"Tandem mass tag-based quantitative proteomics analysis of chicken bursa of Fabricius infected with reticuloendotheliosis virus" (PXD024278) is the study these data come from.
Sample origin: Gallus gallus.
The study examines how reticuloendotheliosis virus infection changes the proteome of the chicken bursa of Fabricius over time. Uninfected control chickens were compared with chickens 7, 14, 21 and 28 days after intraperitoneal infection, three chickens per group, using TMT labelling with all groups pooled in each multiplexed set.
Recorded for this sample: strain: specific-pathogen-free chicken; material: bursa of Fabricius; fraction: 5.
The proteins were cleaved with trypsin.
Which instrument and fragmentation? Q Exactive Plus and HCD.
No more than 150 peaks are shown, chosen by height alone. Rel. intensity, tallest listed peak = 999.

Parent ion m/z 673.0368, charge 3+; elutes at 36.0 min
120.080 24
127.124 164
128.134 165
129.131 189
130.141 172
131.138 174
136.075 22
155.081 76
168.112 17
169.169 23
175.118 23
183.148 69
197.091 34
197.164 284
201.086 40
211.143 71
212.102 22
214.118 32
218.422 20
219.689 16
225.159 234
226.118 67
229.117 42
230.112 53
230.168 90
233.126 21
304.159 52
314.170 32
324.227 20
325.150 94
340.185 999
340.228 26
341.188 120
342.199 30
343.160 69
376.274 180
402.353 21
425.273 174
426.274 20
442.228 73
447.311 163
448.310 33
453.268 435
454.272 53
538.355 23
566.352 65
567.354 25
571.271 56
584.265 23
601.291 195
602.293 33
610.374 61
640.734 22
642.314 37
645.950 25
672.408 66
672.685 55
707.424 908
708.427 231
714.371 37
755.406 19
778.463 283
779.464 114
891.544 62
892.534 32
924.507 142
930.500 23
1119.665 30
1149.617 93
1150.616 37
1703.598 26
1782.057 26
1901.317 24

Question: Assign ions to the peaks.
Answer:
601.291	y5
129.131	tag reporter
131.138	tag reporter
130.141	tag reporter
128.134	tag reporter
127.124	tag reporter
924.507	y8
325.150	b3-18
1149.617	y11
442.228	b4
343.160	b3
571.271	b5
304.159	y2
642.314	b6
714.371	y6
1150.616	y11 isotope
197.091	b2-18
602.293	y5 isotope
584.265	y5-17
175.118	y1

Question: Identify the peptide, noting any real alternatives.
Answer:
- [Acetyl]-ATQVEALLPGAPLLPAEER (99%)

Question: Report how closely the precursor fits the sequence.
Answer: Compared with the calculated m/z (673.0370), the error amounts to -0.3 ppm.

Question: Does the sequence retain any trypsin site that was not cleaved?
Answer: No missed sites.